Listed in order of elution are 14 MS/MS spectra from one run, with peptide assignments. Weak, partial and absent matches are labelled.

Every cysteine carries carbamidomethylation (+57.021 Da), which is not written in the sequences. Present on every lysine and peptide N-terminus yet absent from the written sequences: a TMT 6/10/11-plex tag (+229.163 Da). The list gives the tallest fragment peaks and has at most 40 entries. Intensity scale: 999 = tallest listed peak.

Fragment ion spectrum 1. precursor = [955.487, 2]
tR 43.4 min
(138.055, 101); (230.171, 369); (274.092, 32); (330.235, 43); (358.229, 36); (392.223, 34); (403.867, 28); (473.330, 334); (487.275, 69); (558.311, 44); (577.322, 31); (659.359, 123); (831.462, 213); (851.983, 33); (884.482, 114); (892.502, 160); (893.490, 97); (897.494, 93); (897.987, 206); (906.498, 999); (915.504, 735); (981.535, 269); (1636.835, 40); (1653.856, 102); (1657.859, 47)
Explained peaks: 473.33 [y2+ +PK]; 831.46 [y5+ +PCT]; 358.23 [b1+ +Q]; 487.28 [b2+ +E]; 558.31 [b3+ +A]; 659.36 [b4+ +T]; 577.32 [y8-H3PO4++]; 981.54 [b7-H3PO4+]; 330.24 [a1+]; 906.50 [precursor-H3PO4++]; 230.17 [tag ion]
Peptide call: QEATPRS[+79.9663]PCTPK (prob. 98%)
Share of listed intensity explained: 58% | Species: Mus musculus

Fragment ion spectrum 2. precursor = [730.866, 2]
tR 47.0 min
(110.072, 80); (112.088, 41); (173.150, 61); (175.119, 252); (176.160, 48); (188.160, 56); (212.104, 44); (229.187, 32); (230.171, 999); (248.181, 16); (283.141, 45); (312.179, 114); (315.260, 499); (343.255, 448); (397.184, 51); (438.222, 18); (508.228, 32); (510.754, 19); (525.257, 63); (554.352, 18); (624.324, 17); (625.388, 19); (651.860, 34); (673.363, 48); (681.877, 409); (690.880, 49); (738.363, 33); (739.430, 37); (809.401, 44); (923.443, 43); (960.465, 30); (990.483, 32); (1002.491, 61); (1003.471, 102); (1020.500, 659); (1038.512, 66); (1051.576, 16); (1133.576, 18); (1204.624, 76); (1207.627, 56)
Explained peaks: 175.12 [y1+ +R]; 312.18 [y2+ +H]; 343.26 [b1+ +I]; 554.35 [b3+ +PN]; 625.39 [b4+ +A]; 739.43 [b5+ +N]; 438.22 [y4-H3PO4+]; 525.26 [y5-H3PO4+]; 624.32 [y6-H3PO4+]; 738.36 [y7-H3PO4+]; 809.40 [y8-H3PO4+]; 923.44 [y9-H3PO4+]; 1020.50 [y10-H3PO4+]; 510.75 [y10-H3PO4++]; 1051.58 [b9-H3PO4+]; 315.26 [a1+]; 681.88 [precursor-H3PO4++]; 212.10 [PN internal]; 283.14 [PNA internal]; 397.18 [PNAN internal]; 110.07 [H immonium]; 112.09 [R-NH3 immonium]; 230.17 [tag ion]
Peptide call: IPNANVSGS[+79.9663]HR (prob. 75%) / IPNANVS[+79.9663]GSHR (prob. 20%)
Species: Mus musculus

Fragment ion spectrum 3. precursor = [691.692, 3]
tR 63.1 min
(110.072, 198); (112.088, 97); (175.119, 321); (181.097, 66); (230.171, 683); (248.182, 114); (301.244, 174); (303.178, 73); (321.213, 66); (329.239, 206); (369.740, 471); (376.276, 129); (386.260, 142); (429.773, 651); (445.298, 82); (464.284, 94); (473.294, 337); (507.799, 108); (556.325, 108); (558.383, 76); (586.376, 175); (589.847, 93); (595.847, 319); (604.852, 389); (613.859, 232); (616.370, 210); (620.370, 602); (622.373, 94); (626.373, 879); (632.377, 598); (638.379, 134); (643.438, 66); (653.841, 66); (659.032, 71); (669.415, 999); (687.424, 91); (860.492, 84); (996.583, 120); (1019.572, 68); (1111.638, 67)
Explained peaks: 175.12 [y1+ +R]; 303.18 [y2+ +Q]; 429.77 [y5++ +PKT]; 653.84 [y9++]; 329.24 [b1+ +V]; 386.26 [b2+ +G]; 473.29 [b3+ +S]; 586.38 [b4+ +L]; 464.28 [y6-H3PO4++]; 507.80 [y7-H3PO4++]; 1111.64 [y8-H3PO4+]; 556.33 [y8-H3PO4++]; 604.85 [y9-H3PO4++]; 669.42 [b5-H3PO4+]; 301.24 [a1+]; 445.30 [a3+]; 558.38 [a4+]; 659.03 [precursor-H3PO4+++]; 112.09 [R-NH3 immonium]; 230.17 [tag ion]
Peptide call: VGSLT[+79.9663]PPSS[+79.9663]PKTQR (prob. 90%)
Share of listed intensity explained: 51% | Species: Mus musculus

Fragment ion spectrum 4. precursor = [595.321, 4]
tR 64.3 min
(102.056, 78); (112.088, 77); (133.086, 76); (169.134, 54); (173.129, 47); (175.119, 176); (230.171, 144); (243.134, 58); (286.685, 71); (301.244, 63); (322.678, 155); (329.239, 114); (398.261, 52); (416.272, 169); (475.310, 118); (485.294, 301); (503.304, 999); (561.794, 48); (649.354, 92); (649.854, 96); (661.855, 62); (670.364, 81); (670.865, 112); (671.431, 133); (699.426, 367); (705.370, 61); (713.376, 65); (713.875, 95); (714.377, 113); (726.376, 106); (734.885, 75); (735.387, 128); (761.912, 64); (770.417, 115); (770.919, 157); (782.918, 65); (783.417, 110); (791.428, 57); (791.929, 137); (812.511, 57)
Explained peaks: 175.12 [y1+ +R]; 322.68 [y5++]; 329.24 [b1+ +V]; 416.27 [b2+ +S]; 503.30 [b3+ +S]; 699.43 [b5+ +PV]; 812.51 [b6+ +L]; 735.39 [b17+++]; 670.36 [y11-H3PO4++]; 734.89 [y12-H3PO4++]; 791.43 [y13-H3PO4++]; 398.26 [b2-H2O+]; 485.29 [b3-H2O+]; 301.24 [a1+]; 475.31 [a3+]; 671.43 [a5+]; 243.13 [LE internal]; 102.06 [E immonium]; 112.09 [R-NH3 immonium]; 230.17 [tag ion]; 670.87 [y11-H3PO4++ iso1]
Peptide call: VSSPVLETVQQRT[+79.9663]PSRER (prob. 70%) / VSSPVLET[+79.9663]VQQRTPSRER (prob. 15%) / other (prob. 15%)
Species: Mus musculus

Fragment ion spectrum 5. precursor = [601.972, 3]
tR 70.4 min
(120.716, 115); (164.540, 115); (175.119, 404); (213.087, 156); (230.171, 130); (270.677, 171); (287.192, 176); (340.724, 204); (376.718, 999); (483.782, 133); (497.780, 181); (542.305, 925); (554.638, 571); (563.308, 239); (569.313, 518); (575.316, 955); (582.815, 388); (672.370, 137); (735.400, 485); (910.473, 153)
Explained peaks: 175.12 [y1+ +R]; 542.31 [y6+]; 287.19 [b1+ +G]; 270.68 [b3++ +PR]; 376.72 [b5++ +PD]; 497.78 [b7++ +LE]; 735.40 [b5-NH3+]; 582.82 [b9-H3PO4++]; 569.31 [precursor-H3PO4+++]; 213.09 [PD internal]; 230.17 [tag ion]
Peptide call: GPRPDLETS[+79.9663]PGAAAR (prob. 80%) / GPRPDLET[+79.9663]SPGAAAR (prob. 5%)
Species: Mus musculus

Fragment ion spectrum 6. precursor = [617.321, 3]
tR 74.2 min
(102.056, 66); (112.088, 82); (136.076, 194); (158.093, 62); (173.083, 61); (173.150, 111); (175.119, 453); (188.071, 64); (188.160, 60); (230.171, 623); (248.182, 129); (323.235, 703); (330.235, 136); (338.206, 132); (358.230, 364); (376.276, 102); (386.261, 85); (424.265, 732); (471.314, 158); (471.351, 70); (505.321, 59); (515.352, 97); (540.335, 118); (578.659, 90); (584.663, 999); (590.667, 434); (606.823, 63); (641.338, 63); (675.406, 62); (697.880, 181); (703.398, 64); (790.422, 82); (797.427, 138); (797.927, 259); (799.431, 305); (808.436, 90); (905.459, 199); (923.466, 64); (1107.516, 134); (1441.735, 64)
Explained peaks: 175.12 [y1+ +R]; 323.24 [y3++ +LK]; 424.27 [y5++ +SD]; 606.82 [y8++ +YSD]; 358.23 [b1+ +Q]; 471.31 [b2+ +L]; 158.09 [y1-NH3+]; 515.35 [y2-NH3+]; 641.34 [y9-H3PO4++]; 697.88 [y10-H3PO4++]; 540.34 [b3-H3PO4+]; 703.40 [b4-H3PO4+]; 905.46 [b6-H3PO4+]; 1107.52 [b8-H3PO4+]; 330.24 [a1+]; 584.66 [precursor-H3PO4+++]; 471.35 [LK internal]; 112.09 [R-NH3 immonium]; 136.08 [Y immonium]; 230.17 [tag ion]
Peptide call: QLS[+79.9663]YSDSDLKR (prob. 90%)
Share of listed intensity explained: 69% | Species: Mus musculus

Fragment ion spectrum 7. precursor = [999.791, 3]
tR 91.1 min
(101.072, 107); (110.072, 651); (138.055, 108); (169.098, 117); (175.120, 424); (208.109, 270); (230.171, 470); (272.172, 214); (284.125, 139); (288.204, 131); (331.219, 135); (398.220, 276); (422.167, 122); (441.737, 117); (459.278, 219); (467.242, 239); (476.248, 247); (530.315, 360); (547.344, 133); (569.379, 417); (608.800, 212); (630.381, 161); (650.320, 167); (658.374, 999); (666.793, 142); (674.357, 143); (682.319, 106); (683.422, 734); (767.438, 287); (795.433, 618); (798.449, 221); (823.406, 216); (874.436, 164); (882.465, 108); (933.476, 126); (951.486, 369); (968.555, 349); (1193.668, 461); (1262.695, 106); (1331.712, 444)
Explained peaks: 175.12 [y1+ +R]; 288.20 [y2+ +L]; 569.38 [y5+ +PAL]; 683.42 [y6+ +N]; 798.45 [y7+ +D]; 968.56 [y9+ +GL]; 1193.67 [y11+ +PQ]; 331.22 [b1+ +T]; 459.28 [b2+ +Q]; 530.32 [b3+ +A]; 658.37 [b4+ +Q]; 795.43 [b5+ +H]; 398.22 [b5++]; 882.47 [b6+ +S]; 441.74 [b6++]; 666.79 [b10++]; 1262.70 [y12-H3PO4+]; 951.49 [b7-H3PO4+]; 476.25 [b7-H3PO4++]; 630.38 [a4+]; 767.44 [a5+]; 169.10 [PA internal]; 284.13 [PGE internal]; 101.07 [Q immonium]; 110.07 [H immonium]; 230.17 [tag ion]
Peptide call: TQAQHSS[+79.9663]PGEM[+15.9949]ASS[+79.9663]PQGLDNPALLR (prob. 95%) / TQAQHSS[+79.9663]PGEM[+15.9949]AS[+79.9663]SPQGLDNPALLR (prob. 5%)
Share of listed intensity explained: 76% | Species: Mus musculus

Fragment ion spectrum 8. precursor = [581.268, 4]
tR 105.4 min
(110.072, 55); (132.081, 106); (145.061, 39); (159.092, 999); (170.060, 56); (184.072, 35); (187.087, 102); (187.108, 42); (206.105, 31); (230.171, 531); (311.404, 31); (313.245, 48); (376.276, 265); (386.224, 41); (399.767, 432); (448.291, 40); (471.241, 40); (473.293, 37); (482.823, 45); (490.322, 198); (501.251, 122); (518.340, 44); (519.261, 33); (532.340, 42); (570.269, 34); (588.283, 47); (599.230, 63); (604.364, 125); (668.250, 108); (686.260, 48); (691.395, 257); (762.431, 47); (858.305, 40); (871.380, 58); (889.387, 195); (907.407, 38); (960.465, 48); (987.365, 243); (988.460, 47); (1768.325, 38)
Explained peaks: 376.28 [y1+ +K]; 490.32 [y2+ +N]; 604.36 [y3+ +N]; 691.40 [y4+ +S]; 762.43 [y5+ +A]; 599.23 [b3+ +SS[+79.9663]D]; 686.26 [b4+ +S]; 987.37 [b6+ +WD]; 473.29 [y2-NH3+]; 386.22 [b2-H3PO4+]; 501.25 [b3-H3PO4+]; 588.28 [b4-H3PO4+]; 668.25 [b4-H2O+]; 889.39 [b6-H3PO4+]; 988.46 [b7-H3PO4+]; 145.06 [GS internal]; 159.09 [W immonium]; 230.17 [tag ion]
Peptide call: SS[+79.9663]DSWDVWGSGSASNNK (prob. 55%) / S[+79.9663]SDSWDVWGSGSASNNK (prob. 40%)
Species: Mus musculus

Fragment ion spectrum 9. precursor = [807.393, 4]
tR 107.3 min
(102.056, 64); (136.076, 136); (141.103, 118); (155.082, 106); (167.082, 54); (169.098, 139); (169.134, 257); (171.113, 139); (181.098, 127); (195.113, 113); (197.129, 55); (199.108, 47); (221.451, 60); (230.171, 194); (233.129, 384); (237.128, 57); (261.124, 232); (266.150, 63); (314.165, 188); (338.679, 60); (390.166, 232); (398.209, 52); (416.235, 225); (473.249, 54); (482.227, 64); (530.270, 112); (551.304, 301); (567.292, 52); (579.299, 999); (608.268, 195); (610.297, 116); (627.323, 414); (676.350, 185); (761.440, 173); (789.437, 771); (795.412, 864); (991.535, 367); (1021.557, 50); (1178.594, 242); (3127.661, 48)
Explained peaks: 473.25 [y5+]; 237.13 [y5++]; 530.27 [y6+ +G]; 627.32 [y7+ +P]; 314.17 [y7++]; 795.41 [y9+ +PA]; 398.21 [y9++]; 991.54 [y11+ +PV]; 416.24 [b2+ +EG]; 579.30 [b3+ +Y]; 676.35 [b4+ +P]; 789.44 [b5+ +L]; 1178.59 [b8+ +PYE]; 610.30 [y7-NH3+]; 551.30 [a3+]; 761.44 [a5+]; 141.10 [PA-CO internal]; 155.08 [PG internal]; 169.10 [PA internal]; 169.13 [PV-CO internal]; 171.11 [PT-CO internal]; 181.10 [PT-H2O internal]; 195.11 [PP internal]; 197.13 [PV internal]; 199.11 [PT internal]; 233.13 [YP-CO internal]; 261.12 [YP internal]; 266.15 [PPA internal]; 390.17 [PYE internal]; 482.23 [PPATD internal]; 102.06 [E immonium]; 136.08 [Y immonium]; 230.17 [tag ion]
Peptide call: EGYPLPYEPPATDGS[+79.9663]PGPTPVPAPGPGSGR (prob. 50%) / EGYPLPYEPPATDGSPGPT[+79.9663]PVPAPGPGSGR (prob. 30%) / EGYPLPYEPPAT[+79.9663]DGSPGPTPVPAPGPGSGR (prob. 5%)
Species: Mus musculus

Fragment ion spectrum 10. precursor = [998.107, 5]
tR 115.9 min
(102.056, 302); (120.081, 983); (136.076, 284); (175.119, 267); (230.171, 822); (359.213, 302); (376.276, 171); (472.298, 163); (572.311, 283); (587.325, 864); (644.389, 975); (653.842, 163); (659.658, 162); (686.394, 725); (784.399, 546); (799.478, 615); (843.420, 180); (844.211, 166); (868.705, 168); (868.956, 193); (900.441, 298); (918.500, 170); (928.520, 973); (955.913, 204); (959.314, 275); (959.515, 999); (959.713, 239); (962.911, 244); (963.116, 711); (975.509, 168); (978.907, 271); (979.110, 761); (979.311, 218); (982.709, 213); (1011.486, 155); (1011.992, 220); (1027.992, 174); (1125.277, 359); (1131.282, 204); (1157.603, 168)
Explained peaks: 376.28 [y1+ +K]; 644.39 [y7++]; 359.21 [b1+ +E]; 472.30 [b2+ +I]; 587.33 [b3+ +D]; 686.39 [b4+ +V]; 799.48 [b5+ +L]; 928.52 [b6+ +E]; 102.06 [E immonium]; 120.08 [F immonium]; 230.17 [tag ion]
Peptide call: EIDVLEFGESAPAASKENSAAPS[+79.9663]PGRPQSAS[+79.9663]PAKEEQK (prob. 30%) / EIDVLEFGESAPAASKENSAAPSPGRPQS[+79.9663]AS[+79.9663]PAKEEQK (prob. 5%) / EIDVLEFGESAPAASKENSAAPS[+79.9663]PGRPQS[+79.9663]ASPAKEEQK (prob. 5%) / other (prob. 60%)

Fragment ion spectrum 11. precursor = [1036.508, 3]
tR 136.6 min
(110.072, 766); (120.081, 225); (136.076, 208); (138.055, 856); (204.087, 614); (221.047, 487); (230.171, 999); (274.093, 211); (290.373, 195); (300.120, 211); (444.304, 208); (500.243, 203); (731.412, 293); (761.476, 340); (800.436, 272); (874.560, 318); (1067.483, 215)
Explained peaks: 731.41 [y4+]; 444.30 [b2+ +TL]; 761.48 [b5+ +FLG]; 874.56 [b6+ +I]; 800.44 [y5-H3PO4+]; 110.07 [H immonium]; 120.08 [F immonium]; 230.17 [tag ion]
Peptide call: TLFLGIPDENFEDHSAPPS[+79.9663]PEEK (prob. 60%) / other (prob. 40%)

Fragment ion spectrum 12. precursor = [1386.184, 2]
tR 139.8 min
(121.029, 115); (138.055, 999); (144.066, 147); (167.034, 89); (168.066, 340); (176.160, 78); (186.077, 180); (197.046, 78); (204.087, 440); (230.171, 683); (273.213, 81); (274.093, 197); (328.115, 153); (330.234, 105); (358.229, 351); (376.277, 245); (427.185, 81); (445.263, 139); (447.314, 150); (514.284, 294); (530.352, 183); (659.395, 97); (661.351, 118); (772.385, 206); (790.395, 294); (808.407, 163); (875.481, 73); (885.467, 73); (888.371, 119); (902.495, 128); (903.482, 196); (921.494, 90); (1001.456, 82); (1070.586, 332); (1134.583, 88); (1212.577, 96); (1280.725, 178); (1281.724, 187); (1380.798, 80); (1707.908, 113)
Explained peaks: 376.28 [y1+ +K]; 447.31 [y2+ +A]; 1134.58 [y8+]; 358.23 [b1+ +Q]; 445.26 [b2+ +S]; 888.37 [b5+ +S[+79.9663]FE]; 1001.46 [b6+ +I]; 530.35 [y3-CH4SO+]; 659.40 [y4-CH4SO+]; 902.50 [y6-CH4SO+]; 1070.59 [y8-CH4SO+]; 1280.73 [y10-CH4SO+]; 514.28 [b3-H3PO4+]; 661.35 [b4-H3PO4+]; 790.40 [b5-H3PO4+]; 903.48 [b6-H3PO4+]; 330.23 [a1+]; 328.12 [PDD internal]; 427.19 [PDDV internal]; 230.17 [tag ion]; 1281.72 [y10-CH4SO+ iso1]
Peptide call: QSS[+79.9663]FEIPDDVPLPAGWEM[+15.9949]AK (prob. 98%)
Share of listed intensity explained: 54% | Species: Mus musculus

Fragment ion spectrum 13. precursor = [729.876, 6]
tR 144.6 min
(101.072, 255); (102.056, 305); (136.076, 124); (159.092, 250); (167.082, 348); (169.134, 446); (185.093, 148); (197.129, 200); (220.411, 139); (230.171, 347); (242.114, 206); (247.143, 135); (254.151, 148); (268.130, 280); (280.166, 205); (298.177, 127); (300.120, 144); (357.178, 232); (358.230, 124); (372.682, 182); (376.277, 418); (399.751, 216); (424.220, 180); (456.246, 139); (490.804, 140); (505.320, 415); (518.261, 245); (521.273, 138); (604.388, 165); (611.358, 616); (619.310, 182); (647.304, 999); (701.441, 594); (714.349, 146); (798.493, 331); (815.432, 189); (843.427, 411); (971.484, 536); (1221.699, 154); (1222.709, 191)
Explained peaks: 376.28 [y1+ +K]; 505.32 [y2+ +E]; 604.39 [y3+ +V]; 701.44 [y4+ +P]; 798.49 [y5+ +P]; 399.75 [y5++]; 358.23 [b1+ +Q]; 518.26 [b2+ +C]; 647.30 [b3+ +E]; 843.43 [b5+ +PV]; 971.48 [b6+ +Q]; 490.80 [y7-H3PO4++]; 1221.70 [y10-H3PO4+]; 611.36 [y10-H3PO4++]; 619.31 [a3+]; 815.43 [a5+]; 167.08 [PS-H2O internal]; 169.13 [PV-CO internal]; 185.09 [PS internal]; 197.13 [PV internal]; 242.11 [PGS internal]; 280.17 [PVT-H2O internal]; 298.18 [PVT internal]; 357.18 [PSTA internal]; 456.25 [PSTAV internal]; 714.35 [PVTTWE internal]; 101.07 [Q immonium]; 102.06 [E immonium]; 159.09 [W immonium]; 230.17 [tag ion]; 1222.71 [y10-H3PO4+ iso1]
Peptide call: QCEPVQPVTTWEIASLPSTAVTSETLPGSLS[+79.9663]PPVEK (prob. 85%) / other (prob. 15%)
Share of listed intensity explained: 86% | Species: Mus musculus

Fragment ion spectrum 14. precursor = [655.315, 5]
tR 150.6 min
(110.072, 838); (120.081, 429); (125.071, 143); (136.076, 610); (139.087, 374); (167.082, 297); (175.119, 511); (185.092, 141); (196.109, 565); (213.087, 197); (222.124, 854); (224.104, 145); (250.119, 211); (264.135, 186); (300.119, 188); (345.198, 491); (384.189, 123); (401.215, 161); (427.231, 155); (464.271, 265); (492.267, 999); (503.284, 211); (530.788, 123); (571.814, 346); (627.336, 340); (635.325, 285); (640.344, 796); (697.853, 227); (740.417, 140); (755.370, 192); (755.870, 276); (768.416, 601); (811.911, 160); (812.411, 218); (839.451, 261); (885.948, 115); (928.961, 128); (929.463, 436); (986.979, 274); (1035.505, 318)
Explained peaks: 175.12 [y1+ +R]; 401.22 [y3+ +PE]; 635.33 [y5+ +PH]; 503.28 [y8++ +LTR]; 571.81 [y9++ +H]; 640.34 [y10++ +H]; 427.23 [y10+++]; 697.85 [y11++ +D]; 755.37 [y12++ +D]; 811.91 [y13++ +L]; 928.96 [y15++ +SF]; 345.20 [b1+ +D]; 492.27 [b2+ +F]; 768.42 [b4+ +YL]; 839.45 [b5+ +A]; 384.19 [y3-NH3+]; 464.27 [a2+]; 627.34 [a3+]; 740.42 [a4+]; 185.09 [PD-CO internal]; 213.09 [PD internal]; 300.12 [PDS internal]; 110.07 [H immonium]; 120.08 [F immonium]; 136.08 [Y immonium]; 755.87 [y12++ iso1]; 812.41 [y13++ iso1]
Peptide call: DFYLATS[+79.9663]PPDSFLDDHHLTRPHPER (prob. 85%) / DFYLAT[+79.9663]SPPDSFLDDHHLTRPHPER (prob. 10%)
Share of listed intensity explained: 70% | Species: Mus musculus

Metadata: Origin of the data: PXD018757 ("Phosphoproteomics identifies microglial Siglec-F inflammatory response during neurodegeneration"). The sample is from Mus musculus. Experimental condition: method: TMT labelled, phosphopeptide enrichment, LC-MS/MS. The peptides result from digestion with trypsin. Fragmentation method: HCD.